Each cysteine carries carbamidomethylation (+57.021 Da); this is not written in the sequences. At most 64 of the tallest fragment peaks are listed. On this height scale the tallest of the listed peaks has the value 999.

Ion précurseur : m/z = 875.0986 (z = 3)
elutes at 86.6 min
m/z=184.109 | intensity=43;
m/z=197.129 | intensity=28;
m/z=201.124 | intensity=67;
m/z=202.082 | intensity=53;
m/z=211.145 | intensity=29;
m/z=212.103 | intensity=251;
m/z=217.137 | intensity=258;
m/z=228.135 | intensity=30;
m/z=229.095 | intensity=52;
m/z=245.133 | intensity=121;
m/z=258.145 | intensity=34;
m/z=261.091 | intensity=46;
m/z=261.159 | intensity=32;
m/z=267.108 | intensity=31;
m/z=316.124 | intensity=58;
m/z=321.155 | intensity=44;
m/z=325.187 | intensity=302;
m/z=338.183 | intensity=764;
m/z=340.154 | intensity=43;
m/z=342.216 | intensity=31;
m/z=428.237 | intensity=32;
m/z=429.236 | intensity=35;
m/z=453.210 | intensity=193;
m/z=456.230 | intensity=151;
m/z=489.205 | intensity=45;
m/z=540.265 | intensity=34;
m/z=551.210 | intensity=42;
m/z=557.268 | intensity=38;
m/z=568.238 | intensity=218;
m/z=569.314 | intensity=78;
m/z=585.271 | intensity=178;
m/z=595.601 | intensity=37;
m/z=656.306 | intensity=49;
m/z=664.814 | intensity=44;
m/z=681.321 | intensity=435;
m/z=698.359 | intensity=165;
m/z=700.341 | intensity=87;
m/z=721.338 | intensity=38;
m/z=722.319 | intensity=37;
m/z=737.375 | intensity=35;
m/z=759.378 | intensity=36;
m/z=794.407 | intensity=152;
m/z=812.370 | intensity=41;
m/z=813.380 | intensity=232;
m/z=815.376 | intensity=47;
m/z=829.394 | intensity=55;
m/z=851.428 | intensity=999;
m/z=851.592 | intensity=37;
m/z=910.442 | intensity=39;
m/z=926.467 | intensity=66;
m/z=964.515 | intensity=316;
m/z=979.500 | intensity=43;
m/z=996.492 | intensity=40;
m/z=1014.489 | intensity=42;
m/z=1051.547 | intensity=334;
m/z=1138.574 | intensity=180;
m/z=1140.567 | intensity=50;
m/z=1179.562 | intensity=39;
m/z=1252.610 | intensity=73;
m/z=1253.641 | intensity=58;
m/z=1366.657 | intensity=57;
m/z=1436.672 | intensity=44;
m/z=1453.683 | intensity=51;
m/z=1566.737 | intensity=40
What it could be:
1. MLPNLMELDLSNNSSLGLLDDYR (confidence 0.99)
Modifications: none
Calculated mass: 2622.2669 Da
Precursor mass error: +2.7 ppm
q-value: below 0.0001
Observed mass: 2622.274 Da
Order taken from the database: M1-L2, P3-N4, L8-L10, Y22-R23
Fragment annotation:
m/z=184.109 | intensity=43 | ion=int PN-28;
m/z=197.129 | intensity=28 | ion=unassigned;
m/z=201.124 | intensity=67 | ion=int LS;
m/z=202.082 | intensity=53 | ion=int SN;
m/z=211.145 | intensity=29 | ion=int LP;
m/z=212.103 | intensity=251 | ion=int PN;
m/z=217.137 | intensity=258 | ion=a2;
m/z=228.135 | intensity=30 | ion=int NL;
m/z=229.095 | intensity=52 | ion=int NN;
m/z=245.133 | intensity=121 | ion=b2;
m/z=258.145 | intensity=34 | ion=int SLG;
m/z=261.091 | intensity=46 | ion=int ME;
m/z=261.159 | intensity=32 | ion=unassigned;
m/z=267.108 | intensity=31 | ion=unassigned;
m/z=316.124 | intensity=58 | ion=int SNN;
m/z=321.155 | intensity=44 | ion=y2-17;
m/z=325.187 | intensity=302 | ion=int LPN;
m/z=338.183 | intensity=764 | ion=y2;
m/z=340.154 | intensity=43 | ion=unassigned;
m/z=342.216 | intensity=31 | ion=unassigned;
m/z=428.237 | intensity=32 | ion=unassigned;
m/z=429.236 | intensity=35 | ion=int LDLS;
m/z=453.210 | intensity=193 | ion=y3;
m/z=456.230 | intensity=151 | ion=b4;
m/z=489.205 | intensity=45 | ion=int MELD;
m/z=540.265 | intensity=34 | ion=unassigned;
m/z=551.210 | intensity=42 | ion=y4-17;
m/z=557.268 | intensity=38 | ion=unassigned;
m/z=568.238 | intensity=218 | ion=y4;
m/z=569.314 | intensity=78 | ion=b5;
m/z=585.271 | intensity=178 | ion=int PNLME;
m/z=595.601 | intensity=37 | ion=unassigned;
m/z=656.306 | intensity=49 | ion=unassigned;
m/z=664.814 | intensity=44 | ion=unassigned;
m/z=681.321 | intensity=435 | ion=y5;
m/z=698.359 | intensity=165 | ion=int PNLMEL;
m/z=700.341 | intensity=87 | ion=b6;
m/z=721.338 | intensity=38 | ion=unassigned;
m/z=722.319 | intensity=37 | ion=unassigned;
m/z=737.375 | intensity=35 | ion=unassigned;
m/z=759.378 | intensity=36 | ion=unassigned;
m/z=794.407 | intensity=152 | ion=y6;
m/z=812.370 | intensity=41 | ion=b7-17;
m/z=813.380 | intensity=232 | ion=unassigned;
m/z=815.376 | intensity=47 | ion=unassigned;
m/z=829.394 | intensity=55 | ion=b7;
m/z=851.428 | intensity=999 | ion=y7;
m/z=851.592 | intensity=37 | ion=unassigned;
m/z=910.442 | intensity=39 | ion=unassigned;
m/z=926.467 | intensity=66 | ion=unassigned;
m/z=964.515 | intensity=316 | ion=y8;
m/z=979.500 | intensity=43 | ion=unassigned;
m/z=996.492 | intensity=40 | ion=unassigned;
m/z=1014.489 | intensity=42 | ion=unassigned;
m/z=1051.547 | intensity=334 | ion=y9;
m/z=1138.574 | intensity=180 | ion=y10;
m/z=1140.567 | intensity=50 | ion=unassigned;
m/z=1179.562 | intensity=39 | ion=unassigned;
m/z=1252.610 | intensity=73 | ion=y11;
m/z=1253.641 | intensity=58 | ion=unassigned;
m/z=1366.657 | intensity=57 | ion=y12;
m/z=1436.672 | intensity=44 | ion=y13-17;
m/z=1453.683 | intensity=51 | ion=y13;
m/z=1566.737 | intensity=40 | ion=unassigned

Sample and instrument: Proteins were digested with trypsin. Precursors were fragmented using HCD.